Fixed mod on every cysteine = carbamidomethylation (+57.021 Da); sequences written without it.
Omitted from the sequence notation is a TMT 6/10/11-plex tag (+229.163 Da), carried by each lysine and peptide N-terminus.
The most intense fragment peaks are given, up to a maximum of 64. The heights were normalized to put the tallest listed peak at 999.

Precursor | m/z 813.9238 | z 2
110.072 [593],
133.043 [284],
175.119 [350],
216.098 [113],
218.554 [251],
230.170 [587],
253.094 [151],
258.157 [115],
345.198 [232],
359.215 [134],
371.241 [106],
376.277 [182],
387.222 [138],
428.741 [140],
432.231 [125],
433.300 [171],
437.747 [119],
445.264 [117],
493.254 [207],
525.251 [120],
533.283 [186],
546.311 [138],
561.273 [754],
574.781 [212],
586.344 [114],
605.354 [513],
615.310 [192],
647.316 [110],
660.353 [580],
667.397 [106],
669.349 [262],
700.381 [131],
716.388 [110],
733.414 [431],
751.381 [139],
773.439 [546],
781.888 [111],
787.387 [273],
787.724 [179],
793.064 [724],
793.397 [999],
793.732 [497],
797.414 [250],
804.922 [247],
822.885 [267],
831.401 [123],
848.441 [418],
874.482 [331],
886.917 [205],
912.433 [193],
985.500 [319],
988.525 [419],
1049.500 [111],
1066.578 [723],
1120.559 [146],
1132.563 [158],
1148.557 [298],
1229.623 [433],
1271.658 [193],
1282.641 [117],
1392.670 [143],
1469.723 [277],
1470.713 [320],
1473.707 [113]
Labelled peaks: 561.27 b3+; 1066.58 y9+; 230.17 cleaved tag; 804.92 precursor-H2O++; 345.20 b1+; 533.28 a3+; 376.28 y1+; 433.30 y2+; 432.23 b2+; 1282.64 y11+; 667.40 y4+
Ranking:
- DSEPGSSASFGK 99%
Precursor mass error: +1.7 ppm | Share of listed intensity explained: 20% | Bond coverage: 6 of 11 | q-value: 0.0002 | From protein: mRNA-capping enzyme (Rngtt, A6IIL7) | Position in protein: 209-220 | Neutral mass: 1625.833 Da | Stretches of unproven order: P4-A8, S9-F10
Looks chimeric with: SQTNLTNCPFHDQPHLM(+15.99)R, 3+, precursor 814.39. Ions: 175.12 y1+; 445.26 b2+; 546.31 b3+; 660.35 b4+; 669.35 y5+; 773.44 b5+; 797.41 y6+; 874.48 b6+; 912.43 y7+; 988.53 b7+; 1049.50 y8+; 1148.56 b8+

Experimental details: Taxon: Rattus norvegicus. Sample details: material: adenohypophysis; multiplexed conditions: negative control and GnRH (gonadorelin) treated. Digest: trypsin. Data were collected with HCD fragmentation on Q Exactive HF.